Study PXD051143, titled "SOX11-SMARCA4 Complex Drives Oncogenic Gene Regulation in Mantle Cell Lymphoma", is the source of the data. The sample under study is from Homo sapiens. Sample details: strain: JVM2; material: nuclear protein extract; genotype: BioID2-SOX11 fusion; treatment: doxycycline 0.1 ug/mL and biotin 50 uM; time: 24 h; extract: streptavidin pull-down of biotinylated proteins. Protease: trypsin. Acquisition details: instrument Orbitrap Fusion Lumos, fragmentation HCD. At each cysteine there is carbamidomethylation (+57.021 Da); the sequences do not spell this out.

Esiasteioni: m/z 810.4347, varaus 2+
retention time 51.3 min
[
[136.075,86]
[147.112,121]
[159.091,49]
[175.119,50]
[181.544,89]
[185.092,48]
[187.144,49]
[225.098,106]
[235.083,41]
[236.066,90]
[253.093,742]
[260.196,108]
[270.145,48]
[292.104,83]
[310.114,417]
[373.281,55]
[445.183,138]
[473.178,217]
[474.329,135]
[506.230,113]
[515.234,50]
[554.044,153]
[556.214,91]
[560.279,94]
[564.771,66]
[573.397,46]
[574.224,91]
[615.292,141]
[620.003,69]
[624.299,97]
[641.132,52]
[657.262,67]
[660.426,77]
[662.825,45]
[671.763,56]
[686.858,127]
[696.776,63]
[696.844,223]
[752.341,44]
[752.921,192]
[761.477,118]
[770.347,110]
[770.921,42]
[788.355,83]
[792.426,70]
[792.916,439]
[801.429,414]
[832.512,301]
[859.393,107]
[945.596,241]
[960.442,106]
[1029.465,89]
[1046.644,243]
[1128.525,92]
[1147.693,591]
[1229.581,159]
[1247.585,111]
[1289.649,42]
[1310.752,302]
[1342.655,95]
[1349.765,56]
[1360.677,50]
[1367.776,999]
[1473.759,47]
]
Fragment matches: 147.112: y1; 260.196: y2; 373.281: y3; 474.329: y4; 573.397: y5; 660.426: y6; 761.477: y7; 832.512: y8; 945.596: y9; 1046.644: y10; 1147.693: y11; 1310.752: y12; 1367.776: y13; 752.921: y14++; 253.093: b2; 310.114: b3; 473.178: b4; 574.224: b5; 788.355: b7; 859.393: b8; 960.442: b9; 1247.585: b12; 624.299: b12++; 1360.677: b13; 1473.759: b14; 1349.765: y13-H2O; 235.083: b2-H2O; 292.104: b3-H2O; 556.214: b5-H2O; 657.262: b6-H2O; 770.347: b7-H2O; 1029.465: b10-H2O; 515.234: b10-H2O++; 1128.525: b11-H2O; 564.771: b11-H2O++; 1229.581: b12-H2O; 615.292: b12-H2O++; 1342.655: b13-H2O; 225.098: a2; 445.183: a4; 801.429: precursor-H2O++; 136.075: Imm-Y
Candidate: DHGYTTLATSVTLLK
Reliability: 0.99
Share of listed intensity explained: 78% | Cleavages seen: 14 of 14 | From protein: SWI/SNF-related matrix-associated actin-dependent regulator of chromatin subfamily B member 1 (SMARCB1, Q12824) | Protein positions: 78-92 | Measured neutral mass: 1618.855 Da | Order taken from the database: none